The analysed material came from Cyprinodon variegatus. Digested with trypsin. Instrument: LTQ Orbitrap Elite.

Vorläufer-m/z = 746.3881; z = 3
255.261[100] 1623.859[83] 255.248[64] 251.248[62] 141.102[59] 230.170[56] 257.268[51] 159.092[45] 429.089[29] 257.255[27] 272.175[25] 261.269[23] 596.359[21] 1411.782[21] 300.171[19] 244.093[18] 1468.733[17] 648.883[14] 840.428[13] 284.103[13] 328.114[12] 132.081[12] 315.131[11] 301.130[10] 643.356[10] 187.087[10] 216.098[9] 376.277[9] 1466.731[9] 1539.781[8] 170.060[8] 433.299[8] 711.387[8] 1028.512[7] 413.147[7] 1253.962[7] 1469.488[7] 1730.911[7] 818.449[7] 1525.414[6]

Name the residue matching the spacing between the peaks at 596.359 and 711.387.
The gap amounts to 115.028; the matching residue is aspartate (D) at residue mass 115.027.

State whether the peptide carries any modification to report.
Yes, the peptide carries a TMT 6/10/11-plex tag on K10 and a TMT 6/10/11-plex tag on K15.

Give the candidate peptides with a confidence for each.
LWNEAPDDVK[TMT6plex]EDYGK[TMT6plex], high, 98%

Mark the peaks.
[(159.092, "imm. W"), (230.170, "whole tag"), (272.175, "a2+"), (300.171, "b2+"), (315.131, "int NEA"), (328.114, "int PDD"), (376.277, "y1+"), (433.299, "y2+"), (596.359, "y3+"), (648.883, "y7++"), (711.387, "y4+"), (840.428, "y5+"), (1411.782, "y8+"), (1623.859, "y10+")]

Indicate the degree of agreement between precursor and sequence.
Using the theoretical m/z of 746.3879, one obtains an error of +0.3 ppm.

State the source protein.
3-hydroxybutyrate dehydrogenase, type 1 (A0A3Q2ECZ2), residues 279 to 293 (shared; other genes: 1).